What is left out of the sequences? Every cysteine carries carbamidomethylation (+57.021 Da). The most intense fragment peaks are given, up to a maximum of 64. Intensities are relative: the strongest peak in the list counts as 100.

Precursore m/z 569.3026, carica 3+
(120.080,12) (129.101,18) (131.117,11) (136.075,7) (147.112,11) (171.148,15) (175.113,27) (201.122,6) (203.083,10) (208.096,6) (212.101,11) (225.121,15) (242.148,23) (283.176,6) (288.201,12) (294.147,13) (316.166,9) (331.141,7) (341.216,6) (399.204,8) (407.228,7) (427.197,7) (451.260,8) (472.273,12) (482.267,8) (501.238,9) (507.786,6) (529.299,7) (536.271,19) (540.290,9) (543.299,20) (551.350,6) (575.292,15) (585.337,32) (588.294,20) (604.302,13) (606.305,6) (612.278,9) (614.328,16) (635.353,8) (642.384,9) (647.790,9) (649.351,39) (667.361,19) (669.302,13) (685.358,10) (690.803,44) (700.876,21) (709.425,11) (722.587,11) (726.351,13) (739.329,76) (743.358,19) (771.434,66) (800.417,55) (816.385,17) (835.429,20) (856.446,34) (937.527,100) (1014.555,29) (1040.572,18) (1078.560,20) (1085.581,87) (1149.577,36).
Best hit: LQMAIADKWIELM[Oxidation]K, probability 99%
Modifications: oxidation on M13
Elemental formula: C77H128N18O21S2
Theoretical neutral mass: 1704.8943 Da
Explained intensity: 37%
Bond coverage: 11 of 13
Residues the ladder does not order: L1-Q2, A4-I5
What each peak is:
(120.080,12)(n/a) (129.101,18)(y(1)-H2O) (131.117,11)(n/a) (136.075,7)(n/a) (147.112,11)(y(1)) (171.148,15)(n/a) (175.113,27)(n/a) (201.122,6)(n/a) (203.083,10)(n/a) (208.096,6)(n/a) (212.101,11)(n/a) (225.121,15)(b(2)-NH3) (242.148,23)(b(2)) (283.176,6)(n/a) (288.201,12)(n/a) (294.147,13)(y(2)) (316.166,9)(MAI internal) (331.141,7)(QMA internal) (341.216,6)(n/a) (399.204,8)(n/a) (407.228,7)(y(3)) (427.197,7)(b(4)-NH3) (451.260,8)(n/a) (472.273,12)(y(4)-CH4SO) (482.267,8)(y(7) 2+) (501.238,9)(ADKW internal) (507.786,6)(n/a) (529.299,7)(n/a) (536.271,19)(y(4)) (540.290,9)(b(5)-NH3) (543.299,20)(y(9)-CH4SO 2+) (551.350,6)(n/a) (575.292,15)(y(9) 2+) (585.337,32)(n/a) (588.294,20)(n/a) (604.302,13)(n/a) (606.305,6)(n/a) (612.278,9)(n/a) (614.328,16)(n/a) (635.353,8)(n/a) (642.384,9)(n/a) (647.790,9)(n/a) (649.351,39)(y(5)) (667.361,19)(y(11) 2+) (669.302,13)(n/a) (685.358,10)(n/a) (690.803,44)(n/a) (700.876,21)(n/a) (709.425,11)(n/a) (722.587,11)(n/a) (726.351,13)(b(7)-NH3) (739.329,76)(n/a) (743.358,19)(b(7)) (771.434,66)(y(6)-CH4SO) (800.417,55)(n/a) (816.385,17)(n/a) (835.429,20)(y(6)) (856.446,34)(n/a) (937.527,100)(n/a) (1014.555,29)(y(8)-CH4SO) (1040.572,18)(n/a) (1078.560,20)(y(8)) (1085.581,87)(n/a) (1149.577,36)(y(9)).

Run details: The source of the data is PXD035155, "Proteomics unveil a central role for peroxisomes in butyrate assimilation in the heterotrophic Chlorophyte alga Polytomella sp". The sample was taken from Polytomella sp. SAG 198.80. Recorded for this sample: strain: SAG 198.80; material: cells; medium: HAP medium with acetate (1 gC/L); time: exponential growth phase. The sample was digested using trypsin. MS/MS acquired on Q Exactive HF.